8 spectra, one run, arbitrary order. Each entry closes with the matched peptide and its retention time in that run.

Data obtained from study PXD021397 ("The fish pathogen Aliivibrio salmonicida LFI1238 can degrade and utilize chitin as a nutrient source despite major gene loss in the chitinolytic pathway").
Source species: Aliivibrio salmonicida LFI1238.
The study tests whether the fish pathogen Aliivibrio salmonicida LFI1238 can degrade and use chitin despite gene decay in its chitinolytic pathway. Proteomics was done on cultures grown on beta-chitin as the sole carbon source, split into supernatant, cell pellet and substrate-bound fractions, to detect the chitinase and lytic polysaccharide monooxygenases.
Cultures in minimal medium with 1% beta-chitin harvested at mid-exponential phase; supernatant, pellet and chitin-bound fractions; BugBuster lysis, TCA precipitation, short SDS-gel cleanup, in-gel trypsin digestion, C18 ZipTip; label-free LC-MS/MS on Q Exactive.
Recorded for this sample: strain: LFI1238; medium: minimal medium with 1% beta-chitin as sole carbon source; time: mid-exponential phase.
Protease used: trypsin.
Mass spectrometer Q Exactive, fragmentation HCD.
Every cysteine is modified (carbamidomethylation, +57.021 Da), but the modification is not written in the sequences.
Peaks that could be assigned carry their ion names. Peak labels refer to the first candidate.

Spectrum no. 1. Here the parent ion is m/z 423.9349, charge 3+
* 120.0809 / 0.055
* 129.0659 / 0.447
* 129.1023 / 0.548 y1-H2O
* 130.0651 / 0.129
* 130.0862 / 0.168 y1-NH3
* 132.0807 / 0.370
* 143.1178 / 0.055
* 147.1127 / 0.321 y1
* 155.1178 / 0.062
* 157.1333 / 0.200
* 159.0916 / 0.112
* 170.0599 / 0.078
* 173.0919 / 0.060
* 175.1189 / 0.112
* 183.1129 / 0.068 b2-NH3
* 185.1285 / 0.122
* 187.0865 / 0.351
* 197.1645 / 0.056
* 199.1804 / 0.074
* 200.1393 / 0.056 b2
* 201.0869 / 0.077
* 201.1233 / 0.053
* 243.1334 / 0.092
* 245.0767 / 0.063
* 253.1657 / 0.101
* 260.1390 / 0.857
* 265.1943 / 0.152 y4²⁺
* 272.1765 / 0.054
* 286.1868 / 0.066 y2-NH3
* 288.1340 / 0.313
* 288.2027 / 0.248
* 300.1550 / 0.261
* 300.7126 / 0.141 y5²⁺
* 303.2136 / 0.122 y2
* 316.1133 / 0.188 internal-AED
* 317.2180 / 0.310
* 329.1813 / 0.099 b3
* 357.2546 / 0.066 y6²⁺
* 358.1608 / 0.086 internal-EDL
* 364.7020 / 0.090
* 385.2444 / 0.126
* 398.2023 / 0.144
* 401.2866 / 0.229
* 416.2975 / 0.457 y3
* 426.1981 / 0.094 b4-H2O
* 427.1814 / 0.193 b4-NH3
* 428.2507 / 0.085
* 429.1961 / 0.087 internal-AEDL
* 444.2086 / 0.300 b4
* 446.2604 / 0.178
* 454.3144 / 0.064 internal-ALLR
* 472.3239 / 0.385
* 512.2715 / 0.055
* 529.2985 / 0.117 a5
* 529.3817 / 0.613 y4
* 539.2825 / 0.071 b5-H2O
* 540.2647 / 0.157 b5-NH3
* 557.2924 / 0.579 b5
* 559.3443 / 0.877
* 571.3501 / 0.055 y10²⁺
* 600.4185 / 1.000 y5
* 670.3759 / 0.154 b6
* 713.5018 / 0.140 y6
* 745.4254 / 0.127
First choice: KAEDLLALLRK - 0.99
Looks chimeric with: TWLEGLK/2 at m/z 423.74, with b2 288.1340 | y3 317.2180 | y4 446.2604 | y5 559.3443 | y6 745.4254
tR = 31.1 min

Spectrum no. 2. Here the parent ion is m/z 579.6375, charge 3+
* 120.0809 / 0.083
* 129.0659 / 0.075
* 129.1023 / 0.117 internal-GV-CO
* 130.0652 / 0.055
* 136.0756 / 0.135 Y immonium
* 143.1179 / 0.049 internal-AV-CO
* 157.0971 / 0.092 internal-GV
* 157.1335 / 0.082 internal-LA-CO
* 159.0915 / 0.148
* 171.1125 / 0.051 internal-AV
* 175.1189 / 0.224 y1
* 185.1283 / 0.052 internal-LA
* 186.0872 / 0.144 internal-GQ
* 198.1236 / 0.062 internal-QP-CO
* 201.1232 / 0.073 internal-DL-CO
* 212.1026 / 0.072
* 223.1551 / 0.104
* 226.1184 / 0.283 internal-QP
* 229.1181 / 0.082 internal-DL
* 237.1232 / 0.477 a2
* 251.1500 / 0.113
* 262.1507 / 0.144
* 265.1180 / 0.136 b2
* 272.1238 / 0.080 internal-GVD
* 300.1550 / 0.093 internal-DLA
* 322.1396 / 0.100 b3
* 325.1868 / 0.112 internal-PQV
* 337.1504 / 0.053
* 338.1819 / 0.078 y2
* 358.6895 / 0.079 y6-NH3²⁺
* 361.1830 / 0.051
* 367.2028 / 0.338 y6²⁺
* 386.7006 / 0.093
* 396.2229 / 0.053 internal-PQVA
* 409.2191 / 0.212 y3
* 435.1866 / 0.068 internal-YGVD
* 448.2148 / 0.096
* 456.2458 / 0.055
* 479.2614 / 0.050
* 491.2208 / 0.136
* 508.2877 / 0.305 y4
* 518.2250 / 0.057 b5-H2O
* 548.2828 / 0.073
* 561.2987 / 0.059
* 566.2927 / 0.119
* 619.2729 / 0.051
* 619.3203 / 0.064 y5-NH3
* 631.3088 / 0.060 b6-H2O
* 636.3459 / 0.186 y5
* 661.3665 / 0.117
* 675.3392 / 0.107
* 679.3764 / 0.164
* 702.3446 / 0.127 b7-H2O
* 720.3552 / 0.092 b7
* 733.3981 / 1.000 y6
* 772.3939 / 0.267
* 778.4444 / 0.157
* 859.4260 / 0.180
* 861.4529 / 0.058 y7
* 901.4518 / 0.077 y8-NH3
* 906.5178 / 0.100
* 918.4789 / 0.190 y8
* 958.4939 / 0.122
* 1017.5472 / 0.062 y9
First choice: TYGVDLAVGQPQVAYR - 0.99
Looks chimeric with: HILDSIVVSPNLSGER/3 at m/z 579.32, with b2 251.1500 | y3 361.1830 | y4 448.2148 | b4 479.2614 | y5 561.2987 | b5 566.2927 | y6 675.3392 | b6 679.3764 | y7 772.3939 | b7 778.4444 | y8 859.4260 | y9 958.4939
tR = 36.4 min

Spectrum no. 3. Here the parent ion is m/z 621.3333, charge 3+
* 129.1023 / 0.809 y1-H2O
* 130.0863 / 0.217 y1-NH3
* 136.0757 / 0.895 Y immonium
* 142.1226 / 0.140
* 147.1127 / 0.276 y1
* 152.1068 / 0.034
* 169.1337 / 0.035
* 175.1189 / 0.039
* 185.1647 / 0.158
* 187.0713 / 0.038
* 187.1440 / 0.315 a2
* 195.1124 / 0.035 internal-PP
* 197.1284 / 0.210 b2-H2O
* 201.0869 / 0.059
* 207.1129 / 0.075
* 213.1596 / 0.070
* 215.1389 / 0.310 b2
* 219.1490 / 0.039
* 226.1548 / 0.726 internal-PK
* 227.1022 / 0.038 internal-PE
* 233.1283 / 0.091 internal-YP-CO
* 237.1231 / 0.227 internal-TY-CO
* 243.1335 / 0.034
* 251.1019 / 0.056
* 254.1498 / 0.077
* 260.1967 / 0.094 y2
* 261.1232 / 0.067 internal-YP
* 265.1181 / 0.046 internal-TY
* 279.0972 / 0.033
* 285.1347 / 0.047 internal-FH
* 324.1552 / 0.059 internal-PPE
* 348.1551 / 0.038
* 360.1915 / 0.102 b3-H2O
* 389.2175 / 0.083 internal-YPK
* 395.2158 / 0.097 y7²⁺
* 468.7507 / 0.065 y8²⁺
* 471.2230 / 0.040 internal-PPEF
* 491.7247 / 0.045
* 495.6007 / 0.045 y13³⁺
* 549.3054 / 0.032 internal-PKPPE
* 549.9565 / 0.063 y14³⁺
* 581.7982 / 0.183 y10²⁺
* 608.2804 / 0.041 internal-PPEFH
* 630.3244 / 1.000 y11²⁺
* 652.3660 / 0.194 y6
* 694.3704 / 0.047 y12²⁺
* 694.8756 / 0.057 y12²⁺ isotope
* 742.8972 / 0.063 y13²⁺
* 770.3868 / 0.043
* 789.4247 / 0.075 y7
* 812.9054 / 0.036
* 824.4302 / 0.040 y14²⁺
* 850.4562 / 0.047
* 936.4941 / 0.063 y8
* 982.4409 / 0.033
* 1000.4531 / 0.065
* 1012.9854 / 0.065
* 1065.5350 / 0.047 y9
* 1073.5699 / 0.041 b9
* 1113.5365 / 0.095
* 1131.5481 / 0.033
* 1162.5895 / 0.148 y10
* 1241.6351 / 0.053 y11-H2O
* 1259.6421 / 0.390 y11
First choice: ITYPKPPEFHGTSFLK - 0.99
tR = 30.4 min

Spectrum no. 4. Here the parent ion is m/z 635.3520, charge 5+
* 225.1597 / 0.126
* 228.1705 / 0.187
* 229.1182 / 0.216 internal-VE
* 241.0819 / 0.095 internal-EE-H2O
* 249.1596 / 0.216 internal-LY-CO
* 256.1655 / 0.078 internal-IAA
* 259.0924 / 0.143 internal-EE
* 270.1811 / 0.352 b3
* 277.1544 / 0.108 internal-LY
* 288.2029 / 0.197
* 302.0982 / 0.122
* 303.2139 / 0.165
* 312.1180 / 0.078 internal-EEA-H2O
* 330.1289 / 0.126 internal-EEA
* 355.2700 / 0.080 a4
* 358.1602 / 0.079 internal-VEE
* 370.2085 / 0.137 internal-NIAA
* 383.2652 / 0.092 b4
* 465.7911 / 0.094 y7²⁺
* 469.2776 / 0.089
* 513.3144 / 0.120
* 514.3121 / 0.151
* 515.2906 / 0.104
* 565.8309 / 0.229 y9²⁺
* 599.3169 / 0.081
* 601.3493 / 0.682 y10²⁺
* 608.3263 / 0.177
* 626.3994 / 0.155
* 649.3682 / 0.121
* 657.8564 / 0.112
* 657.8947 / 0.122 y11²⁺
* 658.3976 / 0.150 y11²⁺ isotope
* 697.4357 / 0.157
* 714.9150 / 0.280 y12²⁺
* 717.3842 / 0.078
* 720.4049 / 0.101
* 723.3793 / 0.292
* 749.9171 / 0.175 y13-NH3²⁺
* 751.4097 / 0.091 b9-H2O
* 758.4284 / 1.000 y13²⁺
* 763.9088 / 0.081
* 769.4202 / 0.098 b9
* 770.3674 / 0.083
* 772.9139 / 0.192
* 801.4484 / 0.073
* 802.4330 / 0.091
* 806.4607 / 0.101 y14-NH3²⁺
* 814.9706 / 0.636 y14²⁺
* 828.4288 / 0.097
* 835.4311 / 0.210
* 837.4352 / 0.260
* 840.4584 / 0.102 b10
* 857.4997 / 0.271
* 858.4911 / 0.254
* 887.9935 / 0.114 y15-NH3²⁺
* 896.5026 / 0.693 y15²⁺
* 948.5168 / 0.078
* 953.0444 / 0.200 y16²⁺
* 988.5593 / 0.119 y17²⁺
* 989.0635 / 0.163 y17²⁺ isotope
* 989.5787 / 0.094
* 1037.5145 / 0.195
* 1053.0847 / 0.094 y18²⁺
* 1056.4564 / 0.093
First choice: VAVIGGGNTAVEEALYLSNIAAEVHLIHRR - 0.99
Looks chimeric with: RAATILAEQLDAFVDLR/3 at m/z 634.69, with y2 288.2029 | b5 513.3144 | b6 626.3994 | y5 649.3682 | b7 697.4357 | y6 720.4049 | y7 835.4311 | y8 948.5168
tR = 50.2 min

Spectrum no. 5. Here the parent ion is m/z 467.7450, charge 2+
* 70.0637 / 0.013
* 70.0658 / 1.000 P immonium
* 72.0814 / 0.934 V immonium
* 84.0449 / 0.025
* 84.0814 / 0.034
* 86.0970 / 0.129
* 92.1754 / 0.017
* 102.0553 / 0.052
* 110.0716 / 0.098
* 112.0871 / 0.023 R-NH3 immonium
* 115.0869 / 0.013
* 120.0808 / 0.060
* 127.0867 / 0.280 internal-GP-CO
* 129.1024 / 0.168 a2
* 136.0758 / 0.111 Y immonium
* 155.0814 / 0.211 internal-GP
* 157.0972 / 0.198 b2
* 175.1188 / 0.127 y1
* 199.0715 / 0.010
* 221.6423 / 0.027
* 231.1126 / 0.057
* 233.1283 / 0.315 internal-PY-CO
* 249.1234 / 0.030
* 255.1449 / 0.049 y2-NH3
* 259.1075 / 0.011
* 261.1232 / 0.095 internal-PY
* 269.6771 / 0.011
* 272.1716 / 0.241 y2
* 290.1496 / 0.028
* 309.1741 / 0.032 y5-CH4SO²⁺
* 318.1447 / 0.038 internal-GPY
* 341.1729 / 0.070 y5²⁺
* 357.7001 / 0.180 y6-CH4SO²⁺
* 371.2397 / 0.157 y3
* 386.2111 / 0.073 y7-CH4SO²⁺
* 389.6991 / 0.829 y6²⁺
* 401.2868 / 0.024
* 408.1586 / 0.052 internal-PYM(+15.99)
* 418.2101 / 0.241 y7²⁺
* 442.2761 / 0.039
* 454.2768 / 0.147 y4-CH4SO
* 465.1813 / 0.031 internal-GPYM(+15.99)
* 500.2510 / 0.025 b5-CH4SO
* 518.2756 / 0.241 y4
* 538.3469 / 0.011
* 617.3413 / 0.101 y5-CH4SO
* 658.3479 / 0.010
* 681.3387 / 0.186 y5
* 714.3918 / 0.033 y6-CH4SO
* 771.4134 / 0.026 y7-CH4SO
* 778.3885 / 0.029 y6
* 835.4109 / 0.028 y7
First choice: VGPYM(+15.99)VPR - 0.99
tR = 18.7 min

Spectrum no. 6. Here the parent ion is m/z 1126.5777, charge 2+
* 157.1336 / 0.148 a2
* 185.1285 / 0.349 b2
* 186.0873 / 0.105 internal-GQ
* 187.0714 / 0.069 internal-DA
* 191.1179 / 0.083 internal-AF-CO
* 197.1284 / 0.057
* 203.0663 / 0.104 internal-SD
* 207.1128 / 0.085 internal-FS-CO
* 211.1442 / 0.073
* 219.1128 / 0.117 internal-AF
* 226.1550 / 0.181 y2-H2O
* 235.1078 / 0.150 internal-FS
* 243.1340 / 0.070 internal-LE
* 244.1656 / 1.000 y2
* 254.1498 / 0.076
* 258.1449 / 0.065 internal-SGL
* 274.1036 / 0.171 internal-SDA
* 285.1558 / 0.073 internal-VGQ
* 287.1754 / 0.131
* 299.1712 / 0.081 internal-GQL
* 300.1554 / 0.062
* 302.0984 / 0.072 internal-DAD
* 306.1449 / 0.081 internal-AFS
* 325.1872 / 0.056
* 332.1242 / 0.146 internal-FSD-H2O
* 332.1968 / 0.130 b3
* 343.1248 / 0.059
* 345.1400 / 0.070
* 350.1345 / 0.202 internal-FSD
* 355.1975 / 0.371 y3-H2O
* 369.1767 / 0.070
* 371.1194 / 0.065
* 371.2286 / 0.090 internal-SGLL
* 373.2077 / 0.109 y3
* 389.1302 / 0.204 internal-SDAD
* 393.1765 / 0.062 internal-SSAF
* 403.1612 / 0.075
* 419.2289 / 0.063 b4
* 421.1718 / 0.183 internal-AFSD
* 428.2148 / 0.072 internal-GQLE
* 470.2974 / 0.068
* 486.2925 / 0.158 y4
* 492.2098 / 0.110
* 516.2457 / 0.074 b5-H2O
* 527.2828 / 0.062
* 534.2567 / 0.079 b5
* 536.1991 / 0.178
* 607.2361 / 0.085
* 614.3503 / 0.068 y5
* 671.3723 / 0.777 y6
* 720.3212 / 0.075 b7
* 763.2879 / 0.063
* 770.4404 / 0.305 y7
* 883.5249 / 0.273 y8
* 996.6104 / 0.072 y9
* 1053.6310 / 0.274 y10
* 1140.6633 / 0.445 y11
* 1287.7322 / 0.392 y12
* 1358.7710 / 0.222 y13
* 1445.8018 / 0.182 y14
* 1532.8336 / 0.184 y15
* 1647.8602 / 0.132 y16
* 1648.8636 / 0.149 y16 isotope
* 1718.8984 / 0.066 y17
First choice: IAFSDADSSAFSGLLVGQLEPK - 0.99
tR = 59.3 min

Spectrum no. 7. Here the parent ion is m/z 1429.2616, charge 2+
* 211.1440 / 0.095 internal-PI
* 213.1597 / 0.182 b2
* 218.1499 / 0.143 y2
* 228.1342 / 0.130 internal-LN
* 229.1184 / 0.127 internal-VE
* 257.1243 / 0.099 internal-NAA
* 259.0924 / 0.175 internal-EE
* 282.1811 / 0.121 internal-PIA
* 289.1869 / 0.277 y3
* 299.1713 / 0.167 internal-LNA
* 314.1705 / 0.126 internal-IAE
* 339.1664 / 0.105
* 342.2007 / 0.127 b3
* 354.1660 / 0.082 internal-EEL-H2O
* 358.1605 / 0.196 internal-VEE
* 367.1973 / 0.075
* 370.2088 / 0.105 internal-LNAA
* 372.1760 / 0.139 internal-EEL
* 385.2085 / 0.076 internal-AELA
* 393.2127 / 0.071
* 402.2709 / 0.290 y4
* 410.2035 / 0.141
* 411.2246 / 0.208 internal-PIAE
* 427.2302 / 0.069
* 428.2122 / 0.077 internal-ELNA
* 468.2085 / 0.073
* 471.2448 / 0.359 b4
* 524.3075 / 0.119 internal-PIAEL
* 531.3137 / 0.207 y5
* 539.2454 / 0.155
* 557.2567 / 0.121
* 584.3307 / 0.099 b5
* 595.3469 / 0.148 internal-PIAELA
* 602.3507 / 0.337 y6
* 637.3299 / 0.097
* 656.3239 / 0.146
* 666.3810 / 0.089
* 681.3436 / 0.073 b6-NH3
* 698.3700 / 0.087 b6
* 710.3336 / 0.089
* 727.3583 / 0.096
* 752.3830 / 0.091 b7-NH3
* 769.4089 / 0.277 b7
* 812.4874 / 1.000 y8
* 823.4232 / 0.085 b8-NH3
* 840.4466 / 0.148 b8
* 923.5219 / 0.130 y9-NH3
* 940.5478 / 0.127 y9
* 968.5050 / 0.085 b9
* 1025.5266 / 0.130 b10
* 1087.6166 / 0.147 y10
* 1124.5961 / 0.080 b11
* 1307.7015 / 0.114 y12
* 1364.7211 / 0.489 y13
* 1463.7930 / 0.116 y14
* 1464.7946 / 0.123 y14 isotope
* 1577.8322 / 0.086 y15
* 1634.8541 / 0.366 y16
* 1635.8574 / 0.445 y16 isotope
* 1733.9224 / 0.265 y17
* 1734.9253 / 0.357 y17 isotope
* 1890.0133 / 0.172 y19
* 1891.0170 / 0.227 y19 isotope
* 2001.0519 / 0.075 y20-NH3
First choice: IVEELNAAQGVVGNVGGYFQPIAELAAK - 0.99
tR = 62.0 min

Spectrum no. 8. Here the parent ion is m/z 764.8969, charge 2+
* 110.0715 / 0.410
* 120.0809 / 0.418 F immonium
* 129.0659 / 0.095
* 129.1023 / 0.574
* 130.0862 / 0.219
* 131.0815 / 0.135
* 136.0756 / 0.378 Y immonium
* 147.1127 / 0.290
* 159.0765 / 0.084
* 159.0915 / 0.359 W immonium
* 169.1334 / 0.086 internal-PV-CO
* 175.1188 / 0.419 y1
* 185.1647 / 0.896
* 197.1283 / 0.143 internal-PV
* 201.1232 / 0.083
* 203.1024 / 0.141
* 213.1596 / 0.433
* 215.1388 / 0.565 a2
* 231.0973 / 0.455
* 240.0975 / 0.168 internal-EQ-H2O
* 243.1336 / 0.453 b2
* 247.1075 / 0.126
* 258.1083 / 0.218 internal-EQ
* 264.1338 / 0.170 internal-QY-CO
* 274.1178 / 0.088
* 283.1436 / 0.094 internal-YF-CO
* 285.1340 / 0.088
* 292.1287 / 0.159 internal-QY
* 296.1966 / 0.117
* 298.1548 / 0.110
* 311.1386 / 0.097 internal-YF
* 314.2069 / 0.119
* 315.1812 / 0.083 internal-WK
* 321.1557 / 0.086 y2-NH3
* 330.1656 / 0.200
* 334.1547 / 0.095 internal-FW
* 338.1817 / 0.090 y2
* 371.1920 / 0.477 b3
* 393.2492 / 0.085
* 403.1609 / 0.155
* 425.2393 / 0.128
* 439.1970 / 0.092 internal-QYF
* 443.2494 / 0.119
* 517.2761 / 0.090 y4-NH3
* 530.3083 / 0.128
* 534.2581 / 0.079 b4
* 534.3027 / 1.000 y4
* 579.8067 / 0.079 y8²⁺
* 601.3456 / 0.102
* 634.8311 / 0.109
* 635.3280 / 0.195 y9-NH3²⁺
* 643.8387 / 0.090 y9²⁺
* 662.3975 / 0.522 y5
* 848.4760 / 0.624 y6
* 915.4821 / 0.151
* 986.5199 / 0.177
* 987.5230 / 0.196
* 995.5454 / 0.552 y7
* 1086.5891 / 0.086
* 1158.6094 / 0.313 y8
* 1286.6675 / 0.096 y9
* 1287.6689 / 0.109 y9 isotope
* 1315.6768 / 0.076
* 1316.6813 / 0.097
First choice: IEQYFWKPVYR - 0.90
Looks chimeric with: VITEVAWQAHFVK/2 at m/z 764.42, with y1 147.1127 | b2 213.1596 | b3 314.2069 | y3 393.2492 | b4 443.2494 | y4 530.3083 | y5 601.3456 | y7 915.4821 | y8 986.5199 | y11 1315.6768
tR = 31.0 min